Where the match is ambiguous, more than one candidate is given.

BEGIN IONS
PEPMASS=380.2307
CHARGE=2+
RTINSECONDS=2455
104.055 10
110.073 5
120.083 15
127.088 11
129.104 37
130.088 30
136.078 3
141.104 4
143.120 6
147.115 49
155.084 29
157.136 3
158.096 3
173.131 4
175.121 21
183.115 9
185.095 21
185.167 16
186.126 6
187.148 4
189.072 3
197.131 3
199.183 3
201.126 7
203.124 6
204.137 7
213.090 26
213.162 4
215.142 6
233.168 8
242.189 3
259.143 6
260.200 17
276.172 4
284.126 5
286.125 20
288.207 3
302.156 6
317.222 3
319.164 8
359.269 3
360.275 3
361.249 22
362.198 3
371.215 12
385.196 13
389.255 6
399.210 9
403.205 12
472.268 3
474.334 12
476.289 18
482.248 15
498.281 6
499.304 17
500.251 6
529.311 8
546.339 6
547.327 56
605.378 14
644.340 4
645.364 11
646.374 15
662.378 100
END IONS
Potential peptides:
- PGMITLK | high, 99%
Modified residues: none | Elemental formula: C34H62N8O9S | Calculated mass: 758.4360 Da | Cleavages seen: 5 of 6 | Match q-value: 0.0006 | Specificity: one end was not made by the enzyme
Peaks accounted for:
147.115	y1
129.104	y1-H2O
130.088	y1-NH3
155.084	b2
361.249	y3
286.125	b3
260.200	y2
482.248	b5-H2O
605.378	y5
403.205	int(GMIT)
371.215	a4
474.334	y4
127.088	a2
104.055	imm. M
399.210	b4
215.142	int(IT)
302.156	int(GMI)
187.148	int(IT-CO)
242.189	y2-H2O
197.131	int(IT-H2O)
189.072	int(GM)

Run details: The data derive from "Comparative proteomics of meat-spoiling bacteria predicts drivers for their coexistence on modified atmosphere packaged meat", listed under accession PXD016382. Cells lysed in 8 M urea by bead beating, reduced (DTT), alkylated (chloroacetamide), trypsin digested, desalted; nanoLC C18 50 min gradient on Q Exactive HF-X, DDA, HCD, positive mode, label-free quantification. Proteins were cut into peptides with trypsin. The peptide ions were fragmented by HCD; the mass spectrometer was Q Exactive HF-X.